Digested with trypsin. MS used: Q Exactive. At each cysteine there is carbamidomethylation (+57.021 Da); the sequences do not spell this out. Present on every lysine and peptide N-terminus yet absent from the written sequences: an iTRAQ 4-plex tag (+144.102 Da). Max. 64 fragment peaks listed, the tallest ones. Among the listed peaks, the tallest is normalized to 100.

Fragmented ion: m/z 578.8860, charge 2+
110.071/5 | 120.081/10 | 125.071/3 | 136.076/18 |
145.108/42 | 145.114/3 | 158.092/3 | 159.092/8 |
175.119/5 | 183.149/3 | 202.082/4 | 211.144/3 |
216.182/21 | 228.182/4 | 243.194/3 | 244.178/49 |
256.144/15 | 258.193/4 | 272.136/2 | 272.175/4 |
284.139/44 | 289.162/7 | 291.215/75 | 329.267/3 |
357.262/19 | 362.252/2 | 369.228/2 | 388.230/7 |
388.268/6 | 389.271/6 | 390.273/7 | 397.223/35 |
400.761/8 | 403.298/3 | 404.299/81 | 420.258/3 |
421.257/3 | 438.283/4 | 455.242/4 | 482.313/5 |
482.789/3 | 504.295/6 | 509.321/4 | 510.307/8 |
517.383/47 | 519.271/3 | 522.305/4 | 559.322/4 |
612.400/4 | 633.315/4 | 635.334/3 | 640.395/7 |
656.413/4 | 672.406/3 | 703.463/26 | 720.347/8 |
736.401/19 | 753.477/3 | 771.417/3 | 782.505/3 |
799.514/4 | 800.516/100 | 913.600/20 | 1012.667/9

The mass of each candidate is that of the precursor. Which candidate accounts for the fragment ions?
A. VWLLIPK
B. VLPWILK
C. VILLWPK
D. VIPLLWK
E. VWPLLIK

The answer is B.

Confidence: almost certain
Peak annotations:
tag ion 145.108
immonium W 159.092
int. LP-CO 183.149
int. LP 211.144
a1 216.182
b1 244.178
int. PW-CO 256.144
int. PW 284.139
y1 291.215
a2 329.267
b2 357.262
int. LPW 397.223
y5(2+) 400.761
y2 404.299
int. LPWI 510.307
y3 517.383
a4 612.400
b4 640.395
y4 703.463
b5 753.477
y5 800.516
y6 913.600